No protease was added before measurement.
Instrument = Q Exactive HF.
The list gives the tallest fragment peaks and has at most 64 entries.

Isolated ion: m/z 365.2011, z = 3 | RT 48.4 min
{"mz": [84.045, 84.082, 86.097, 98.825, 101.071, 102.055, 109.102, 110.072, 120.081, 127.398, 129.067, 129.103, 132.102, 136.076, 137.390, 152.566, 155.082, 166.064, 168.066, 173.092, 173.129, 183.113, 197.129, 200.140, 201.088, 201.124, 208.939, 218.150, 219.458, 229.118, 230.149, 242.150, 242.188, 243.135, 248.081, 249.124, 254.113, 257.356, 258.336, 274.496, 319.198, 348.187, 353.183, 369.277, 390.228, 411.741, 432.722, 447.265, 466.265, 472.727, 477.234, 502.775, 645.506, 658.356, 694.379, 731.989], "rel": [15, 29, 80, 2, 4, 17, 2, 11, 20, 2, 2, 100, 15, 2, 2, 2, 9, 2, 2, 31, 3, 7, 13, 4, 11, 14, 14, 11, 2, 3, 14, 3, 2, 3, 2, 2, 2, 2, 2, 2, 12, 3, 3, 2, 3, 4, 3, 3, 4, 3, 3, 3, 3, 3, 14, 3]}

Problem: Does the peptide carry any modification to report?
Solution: No modification to report.

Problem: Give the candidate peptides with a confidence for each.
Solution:
1) AEAKDLFTKA: 99%

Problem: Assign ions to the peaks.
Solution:
imm E-H2O: 84.05
imm K-NH3: 84.08
imm L/I: 86.10
imm E: 102.06
imm F: 120.08
a2: 173.09
y2-H2O: 200.14
b2: 201.09
y2-NH3: 201.12
y2: 218.15
b5-H2O^2+: 249.12
b3-H2O: 254.11
y3: 319.20
y7^2+: 411.74
y4: 466.27
internal DLFT: 477.23
b9^2+: 502.78
y6: 694.38

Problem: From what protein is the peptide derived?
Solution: Disheveled-associated activator of morphogenesis 1 (DAAM1, Q9Y4D1), residues 947 to 956.

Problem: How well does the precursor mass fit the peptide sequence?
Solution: Compared with the calculated m/z (365.2011), the error amounts to 0.0 ppm.

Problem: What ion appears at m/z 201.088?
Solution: Peak m/z 201.088 -> b2: the first 2 residues (AE), charge 1+.

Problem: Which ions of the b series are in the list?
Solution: b2 and b9.